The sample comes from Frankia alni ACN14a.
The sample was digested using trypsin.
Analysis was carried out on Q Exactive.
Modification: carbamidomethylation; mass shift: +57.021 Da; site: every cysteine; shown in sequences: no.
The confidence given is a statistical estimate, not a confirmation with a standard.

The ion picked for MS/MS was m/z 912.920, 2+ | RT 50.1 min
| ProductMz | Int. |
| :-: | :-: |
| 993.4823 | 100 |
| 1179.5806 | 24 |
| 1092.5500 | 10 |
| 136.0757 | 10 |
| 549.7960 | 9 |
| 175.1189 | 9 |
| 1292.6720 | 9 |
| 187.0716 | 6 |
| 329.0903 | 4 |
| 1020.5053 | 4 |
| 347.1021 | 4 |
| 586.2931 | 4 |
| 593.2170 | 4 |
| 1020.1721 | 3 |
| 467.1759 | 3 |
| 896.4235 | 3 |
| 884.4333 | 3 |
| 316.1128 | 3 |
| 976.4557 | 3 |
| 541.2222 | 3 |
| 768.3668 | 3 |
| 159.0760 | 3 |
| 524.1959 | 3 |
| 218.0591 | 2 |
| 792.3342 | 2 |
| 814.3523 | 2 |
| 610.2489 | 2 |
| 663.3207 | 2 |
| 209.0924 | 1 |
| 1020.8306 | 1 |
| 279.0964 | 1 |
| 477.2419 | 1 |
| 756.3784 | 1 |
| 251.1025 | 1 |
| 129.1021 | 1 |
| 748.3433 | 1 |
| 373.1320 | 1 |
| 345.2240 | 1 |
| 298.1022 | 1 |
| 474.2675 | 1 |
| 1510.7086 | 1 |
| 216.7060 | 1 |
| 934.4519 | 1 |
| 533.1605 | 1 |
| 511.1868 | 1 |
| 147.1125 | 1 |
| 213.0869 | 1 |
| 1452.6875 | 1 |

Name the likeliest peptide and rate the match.
GEEGCLSVPGAYMEVAR - near certain, 99%

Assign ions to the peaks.
175.1189: y1
345.2240: y3
474.2675: y4
768.3668: y6
896.4235: y8
993.4823: y9
1092.5500: y10
1179.5806: y11
1292.6720: y12
1452.6875: y13
187.0716: b2
316.1128: b3
373.1320: b4
533.1605: b5
976.4557: y9-NH3
298.1022: b3-H2O
814.3523: b8-H2O
159.0760: a2
218.0591: int GC
329.0903: int EGC-H2O
347.1021: int EGC
136.0757: Y immonium